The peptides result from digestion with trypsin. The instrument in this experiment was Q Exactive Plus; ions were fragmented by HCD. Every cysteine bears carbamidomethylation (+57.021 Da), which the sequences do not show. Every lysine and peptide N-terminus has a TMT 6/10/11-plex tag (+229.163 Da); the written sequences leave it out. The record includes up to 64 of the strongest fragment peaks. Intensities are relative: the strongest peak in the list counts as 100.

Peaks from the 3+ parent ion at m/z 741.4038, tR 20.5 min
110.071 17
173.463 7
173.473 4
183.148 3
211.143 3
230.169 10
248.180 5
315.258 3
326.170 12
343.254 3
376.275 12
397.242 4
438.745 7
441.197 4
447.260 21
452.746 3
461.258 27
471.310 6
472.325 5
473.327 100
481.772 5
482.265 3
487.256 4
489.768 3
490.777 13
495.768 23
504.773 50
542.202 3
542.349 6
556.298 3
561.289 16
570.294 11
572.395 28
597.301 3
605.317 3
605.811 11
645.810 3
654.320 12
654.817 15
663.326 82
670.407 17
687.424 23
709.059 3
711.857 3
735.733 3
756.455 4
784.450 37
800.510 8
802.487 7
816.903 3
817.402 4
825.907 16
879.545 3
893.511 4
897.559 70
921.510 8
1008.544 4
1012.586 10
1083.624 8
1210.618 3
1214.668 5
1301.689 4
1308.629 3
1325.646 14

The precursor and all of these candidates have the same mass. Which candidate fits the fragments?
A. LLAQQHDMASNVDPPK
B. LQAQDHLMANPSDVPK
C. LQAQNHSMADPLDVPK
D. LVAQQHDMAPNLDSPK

Selected: C, LQAQNHSMADPLDVPK. For the b and y ions, the match counts are 3 for A, 9 for B, 26 for C and 3 for D.

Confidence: near certain, 99%
Annotated peaks: 376.275 = y1, 473.327 = y2, 572.395 = y3, 687.424 = y4, 800.510 = y5, 897.559 = y6, 1012.586 = y7, 1083.624 = y8, 1214.668 = y9, 1301.689 = y10, 343.254 = b1, 471.310 = b2, 542.349 = b3, 670.407 = b4, 784.450 = b5, 921.510 = b6, 461.258 = b6^2, 1008.544 = b7, 504.773 = b7^2, 570.294 = b8^2, 1210.618 = b9, 605.811 = b9^2, 1325.646 = b10, 663.326 = b10^2, 711.857 = b11^2, 825.907 = b13^2, 879.545 = y6-H2O, 452.746 = b6-NH3^2, 495.768 = b7-H2O^2, 561.289 = b8-H2O^2, 597.301 = b9-NH3^2, 1308.629 = b10-NH3, 654.320 = b10-H2O^2, 654.817 = b10-NH3^2, 816.903 = b13-H2O^2, 315.258 = a1, 756.455 = a5, 893.511 = a6, 735.733 = prec-NH3^3, 183.148 = PL-CO internal, 211.143 = PL internal, 326.170 = DPL internal, 441.197 = DPLD internal, 110.071 = imm. H, 230.169 = cleaved tag, 817.402 = b13-H2O^2 M+1